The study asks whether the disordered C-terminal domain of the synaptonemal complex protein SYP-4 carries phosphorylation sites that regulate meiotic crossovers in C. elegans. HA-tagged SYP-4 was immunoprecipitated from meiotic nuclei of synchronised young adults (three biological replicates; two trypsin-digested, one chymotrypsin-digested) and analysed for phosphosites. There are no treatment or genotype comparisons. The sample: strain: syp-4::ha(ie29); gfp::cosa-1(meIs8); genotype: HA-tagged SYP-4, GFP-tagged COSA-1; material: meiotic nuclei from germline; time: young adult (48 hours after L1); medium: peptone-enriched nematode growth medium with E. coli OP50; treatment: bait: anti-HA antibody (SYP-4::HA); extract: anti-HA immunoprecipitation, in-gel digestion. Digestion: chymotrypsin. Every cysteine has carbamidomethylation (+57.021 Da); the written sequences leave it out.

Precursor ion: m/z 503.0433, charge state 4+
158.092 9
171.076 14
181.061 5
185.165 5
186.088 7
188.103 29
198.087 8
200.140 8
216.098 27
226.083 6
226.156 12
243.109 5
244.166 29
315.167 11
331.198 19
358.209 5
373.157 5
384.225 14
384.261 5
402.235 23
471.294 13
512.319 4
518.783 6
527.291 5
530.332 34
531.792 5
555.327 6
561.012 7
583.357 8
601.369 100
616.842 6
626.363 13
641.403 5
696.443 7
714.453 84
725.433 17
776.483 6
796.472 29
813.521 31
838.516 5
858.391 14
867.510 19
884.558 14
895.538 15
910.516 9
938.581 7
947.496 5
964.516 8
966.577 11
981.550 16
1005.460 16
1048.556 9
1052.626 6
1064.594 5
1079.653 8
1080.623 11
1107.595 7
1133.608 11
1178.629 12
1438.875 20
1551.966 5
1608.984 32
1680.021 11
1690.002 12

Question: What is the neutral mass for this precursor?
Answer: Neutral mass: 2008.144 Da; formula: (m/z − 1.00728) × 4.

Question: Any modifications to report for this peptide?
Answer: The answer is no.

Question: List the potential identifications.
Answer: NTNAGIVRDLAAVIAKASPK
Confidence: 99%

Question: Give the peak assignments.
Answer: 158.092 int NA-CO, 186.088 int NA, 188.103 a2, 198.087 b2-H2O, 200.140 int AK, 216.098 b2, 226.156 y2-H2O, 243.109 int NAG, 244.166 y2, 331.198 y3, 358.209 int AKAS, 384.225 y4-H2O, 384.261 int IAKA, 402.235 y4, 512.319 y5-H2O, 518.783 b10-H2O^2, 530.332 y5, 583.357 y6-H2O, 601.369 y6, 696.443 y7-H2O, 714.453 y7, 776.483 y15^2, 813.521 y8, 884.558 y9, 1107.595 b11-H2O, 1178.629 b12-H2O, 1438.875 y14, 1551.966 y15, 1608.984 y16, 1680.021 y17